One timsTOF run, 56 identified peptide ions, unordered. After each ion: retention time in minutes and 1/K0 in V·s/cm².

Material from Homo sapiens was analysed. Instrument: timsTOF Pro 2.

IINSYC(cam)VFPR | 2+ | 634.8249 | 63.3 min | 0.989
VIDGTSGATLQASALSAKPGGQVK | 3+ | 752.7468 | 56.8 min | 1.065
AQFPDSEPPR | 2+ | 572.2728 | 41.1 min | 0.913
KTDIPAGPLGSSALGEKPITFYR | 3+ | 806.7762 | 71.8 min | 1.091
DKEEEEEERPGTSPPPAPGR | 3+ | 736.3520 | 32.6 min | 0.922
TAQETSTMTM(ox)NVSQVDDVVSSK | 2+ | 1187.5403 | 60.8 min | 1.288
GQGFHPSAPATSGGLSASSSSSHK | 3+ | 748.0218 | 37.2 min | 1.057
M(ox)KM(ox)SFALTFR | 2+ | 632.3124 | 83.3 min | 0.987
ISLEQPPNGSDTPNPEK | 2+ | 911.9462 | 53.0 min | 1.119
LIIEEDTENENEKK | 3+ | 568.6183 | 39.0 min | 0.868
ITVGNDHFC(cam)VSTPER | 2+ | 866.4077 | 56.0 min | 1.112
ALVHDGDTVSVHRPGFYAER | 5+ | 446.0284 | 47.0 min | 0.851
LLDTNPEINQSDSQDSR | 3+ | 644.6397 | 51.0 min | 0.898
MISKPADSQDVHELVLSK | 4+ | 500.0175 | 53.0 min | 0.885
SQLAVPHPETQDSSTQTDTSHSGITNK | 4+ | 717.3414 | 44.6 min | 1.010
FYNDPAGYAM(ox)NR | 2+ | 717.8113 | 47.5 min | 1.007
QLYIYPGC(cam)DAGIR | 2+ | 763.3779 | 66.5 min | 1.047
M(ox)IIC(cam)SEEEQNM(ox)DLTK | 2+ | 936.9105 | 47.5 min | 1.122
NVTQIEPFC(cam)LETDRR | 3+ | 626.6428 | 64.4 min | 0.906
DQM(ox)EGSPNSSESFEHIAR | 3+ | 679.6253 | 45.5 min | 0.888
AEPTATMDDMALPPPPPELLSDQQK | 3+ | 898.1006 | 86.5 min | 1.019
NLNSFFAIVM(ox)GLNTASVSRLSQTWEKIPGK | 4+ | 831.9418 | 87.1 min | 1.032
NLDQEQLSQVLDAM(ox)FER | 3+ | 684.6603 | 83.5 min | 0.967
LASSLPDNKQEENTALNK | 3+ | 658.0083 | 42.1 min | 0.905
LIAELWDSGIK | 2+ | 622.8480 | 78.3 min | 0.947
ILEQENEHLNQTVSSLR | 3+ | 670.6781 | 58.4 min | 0.901
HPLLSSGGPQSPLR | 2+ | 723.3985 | 49.0 min | 1.026
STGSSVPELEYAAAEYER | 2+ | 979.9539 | 70.3 min | 1.133
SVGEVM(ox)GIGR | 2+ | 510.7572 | 39.9 min | 0.861
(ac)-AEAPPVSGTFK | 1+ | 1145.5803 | 60.6 min | 1.420
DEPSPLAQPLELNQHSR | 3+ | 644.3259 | 77.0 min | 0.888
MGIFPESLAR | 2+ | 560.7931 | 71.6 min | 0.911
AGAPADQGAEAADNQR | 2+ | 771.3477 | 28.6 min | 0.990
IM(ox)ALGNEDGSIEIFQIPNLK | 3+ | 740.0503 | 94.2 min | 0.993
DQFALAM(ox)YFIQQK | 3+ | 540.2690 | 88.5 min | 0.834
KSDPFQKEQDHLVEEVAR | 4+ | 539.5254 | 52.5 min | 0.891
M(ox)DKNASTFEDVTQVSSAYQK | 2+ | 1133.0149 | 58.0 min | 1.228
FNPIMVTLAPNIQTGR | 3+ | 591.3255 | 85.5 min | 0.931
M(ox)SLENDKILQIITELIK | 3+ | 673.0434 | 104.1 min | 0.937
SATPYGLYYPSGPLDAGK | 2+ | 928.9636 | 74.5 min | 1.152
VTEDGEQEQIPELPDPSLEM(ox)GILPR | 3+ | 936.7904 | 89.4 min | 1.013
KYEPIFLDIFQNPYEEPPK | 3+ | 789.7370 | 93.8 min | 0.925
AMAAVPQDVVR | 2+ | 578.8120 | 53.2 min | 0.935
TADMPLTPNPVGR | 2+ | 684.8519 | 58.2 min | 0.996
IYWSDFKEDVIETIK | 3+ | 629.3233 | 84.1 min | 0.903
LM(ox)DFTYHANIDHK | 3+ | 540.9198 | 43.8 min | 0.854
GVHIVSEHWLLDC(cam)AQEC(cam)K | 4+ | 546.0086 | 65.2 min | 0.844
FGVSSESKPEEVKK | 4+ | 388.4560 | 29.6 min | 0.743
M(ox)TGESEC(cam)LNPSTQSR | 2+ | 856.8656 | 33.9 min | 1.058
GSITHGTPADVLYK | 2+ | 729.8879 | 52.0 min | 1.053
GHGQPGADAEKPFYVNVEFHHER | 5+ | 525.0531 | 49.4 min | 0.844
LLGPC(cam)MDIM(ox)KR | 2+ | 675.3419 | 52.5 min | 1.025
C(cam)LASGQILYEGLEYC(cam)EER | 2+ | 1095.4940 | 78.5 min | 1.213
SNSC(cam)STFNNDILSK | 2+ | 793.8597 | 54.6 min | 1.050
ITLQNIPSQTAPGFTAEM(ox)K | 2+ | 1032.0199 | 68.7 min | 1.212
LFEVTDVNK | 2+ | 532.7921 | 50.2 min | 0.898